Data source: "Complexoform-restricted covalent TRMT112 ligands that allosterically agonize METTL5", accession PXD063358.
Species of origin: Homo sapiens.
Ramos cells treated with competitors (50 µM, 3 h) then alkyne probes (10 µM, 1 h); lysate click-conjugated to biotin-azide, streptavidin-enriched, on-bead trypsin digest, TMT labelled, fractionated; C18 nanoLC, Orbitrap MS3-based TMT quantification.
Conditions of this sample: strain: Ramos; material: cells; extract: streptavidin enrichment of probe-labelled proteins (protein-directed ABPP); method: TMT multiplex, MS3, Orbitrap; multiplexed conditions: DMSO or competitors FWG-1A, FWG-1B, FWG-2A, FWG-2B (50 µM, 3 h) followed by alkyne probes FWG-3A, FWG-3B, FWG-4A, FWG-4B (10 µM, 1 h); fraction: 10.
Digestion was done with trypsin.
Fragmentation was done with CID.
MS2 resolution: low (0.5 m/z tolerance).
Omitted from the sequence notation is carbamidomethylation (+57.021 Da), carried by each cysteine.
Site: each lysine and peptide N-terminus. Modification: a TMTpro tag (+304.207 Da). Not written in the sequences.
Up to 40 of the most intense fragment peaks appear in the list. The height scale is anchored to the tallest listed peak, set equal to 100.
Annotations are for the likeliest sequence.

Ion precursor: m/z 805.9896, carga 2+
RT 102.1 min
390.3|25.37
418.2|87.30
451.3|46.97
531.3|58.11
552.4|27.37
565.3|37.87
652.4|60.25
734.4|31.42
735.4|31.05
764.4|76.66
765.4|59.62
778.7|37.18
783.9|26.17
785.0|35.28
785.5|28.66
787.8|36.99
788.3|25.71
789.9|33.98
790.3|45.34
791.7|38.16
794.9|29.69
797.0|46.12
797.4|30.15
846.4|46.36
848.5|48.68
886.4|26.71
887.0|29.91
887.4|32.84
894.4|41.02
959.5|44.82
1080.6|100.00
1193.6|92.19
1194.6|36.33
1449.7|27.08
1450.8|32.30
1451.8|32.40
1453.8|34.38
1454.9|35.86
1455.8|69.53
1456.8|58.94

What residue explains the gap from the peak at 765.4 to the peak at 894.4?
That is a gap of 129.0, so it matches glutamate (E) (residue mass 129.0).

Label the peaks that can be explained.
451.3	y(1)+
565.3	y(3)+
652.4	y(4)+
765.4	y(5)+
894.4	y(6)+
1080.6	y(7)+
1193.6	y(8)+
418.2	b(1)+
531.3	b(2)+
846.4	b(4)+
959.5	b(5)+
390.3	a(1)+
797.0	parent-H2O++
1194.6	y(8)+ M+1

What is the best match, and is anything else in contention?
LIWEISGGK (prob. 99%)